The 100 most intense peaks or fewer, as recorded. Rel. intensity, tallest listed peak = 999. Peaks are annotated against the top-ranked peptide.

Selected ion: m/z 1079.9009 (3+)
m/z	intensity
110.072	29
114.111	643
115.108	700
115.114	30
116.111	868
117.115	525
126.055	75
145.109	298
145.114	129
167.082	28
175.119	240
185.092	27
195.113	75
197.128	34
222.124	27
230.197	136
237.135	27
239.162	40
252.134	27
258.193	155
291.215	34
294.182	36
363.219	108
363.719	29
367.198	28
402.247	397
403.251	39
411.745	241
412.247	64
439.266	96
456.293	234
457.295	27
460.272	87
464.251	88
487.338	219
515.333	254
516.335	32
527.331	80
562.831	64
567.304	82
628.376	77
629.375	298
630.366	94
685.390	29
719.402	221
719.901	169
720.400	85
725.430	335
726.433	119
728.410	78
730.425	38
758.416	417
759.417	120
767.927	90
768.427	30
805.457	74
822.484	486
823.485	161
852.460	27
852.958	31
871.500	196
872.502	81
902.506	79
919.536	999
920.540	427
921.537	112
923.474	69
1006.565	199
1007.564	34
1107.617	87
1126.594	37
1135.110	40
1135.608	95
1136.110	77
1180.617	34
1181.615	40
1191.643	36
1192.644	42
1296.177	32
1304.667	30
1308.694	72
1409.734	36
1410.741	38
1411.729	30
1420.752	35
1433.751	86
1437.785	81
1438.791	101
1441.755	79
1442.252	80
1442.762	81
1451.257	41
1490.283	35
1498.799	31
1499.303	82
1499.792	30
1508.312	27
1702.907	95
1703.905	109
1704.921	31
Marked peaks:
175.119: y1 +R
456.293: y4 +PLA
527.331: y5 +A
628.376: y6 +T
725.430: y7 +P
363.219: y7(2+)
822.484: y8 +P
411.745: y8(2+)
919.536: y9 +P
460.272: y9(2+)
1006.565: y10 +S
1107.617: y11 +T
1308.694: y13 +SN
1409.734: y14 +T
1702.907: y17 +PPV
258.193: b1 +(+144.10)-L
402.247: b3 +SG
515.333: b4 +I
629.375: b5 +N
758.416: b6 +E
871.500: b7 +I
562.831: b9(2+) +PR
439.266: y4-NH3
805.457: y8-NH3
902.506: y9-NH3
1135.110: y22-H3PO4(2+)
1191.643: y23-H3PO4(2+)
1441.755: y28-H3PO4(2+)
1437.785: b12-H3PO4
719.402: b12-H3PO4(2+)
767.927: b13-H3PO4(2+)
230.197: a1
487.338: a4
730.425: a6
167.082: internal SP-H2O
185.092: internal SP
195.113: internal PP
197.128: internal PV
294.182: internal PPV
367.198: internal PPTA
464.251: internal PPPTA
145.109: cleaved tag
114.111: reporter ion
115.108: reporter ion
115.114: reporter ion
116.111: reporter ion
117.115: reporter ion
363.719: y7(2+) M+1
403.251: b3 M+1
412.247: y8(2+) M+1
457.295: y4 M+1
516.335: b4 M+1
719.901: b12-H3PO4(2+) M+1
720.400: b12-H3PO4(2+) M+2
726.433: y7 M+1
759.417: b6 M+1
768.427: b13-H3PO4(2+) M+1
823.485: y8 M+1
872.502: b7 M+1
920.540: y9 M+1
921.537: y9 M+2
1007.564: y10 M+1
1135.608: y22-H3PO4(2+) M+1
1136.110: y22-H3PO4(2+) M+2
1410.741: y14 M+1
1438.791: b12-H3PO4 M+1
1442.252: y28-H3PO4(2+) M+1
1442.762: y28-H3PO4(2+) M+2
1703.905: y17 M+1
1704.921: y17 M+2
First choice: (+144.10)-LSGINEIPRPFS(+79.97)PPVTSNTSPPPTAPLAR
Confidence: 99%
Alternatives: none in contention
Calculated mass: 3236.6717 Da | Error: +2.8 ppm | Share of listed intensity explained: 89% | Bond coverage: 19 of 28 | Order not fixed by the main ion series: S2-G3, P8-R9, P10-S12, P13-V15, S17-N18, P26-A28

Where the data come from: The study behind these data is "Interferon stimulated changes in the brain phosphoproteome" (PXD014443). The analysed material came from Mus musculus. The sample: material: primary astrocytes; extract: singly phosphorylated peptides; fraction: 2. Protein digestion was performed with trypsin. The instrument in this experiment was Q Exactive.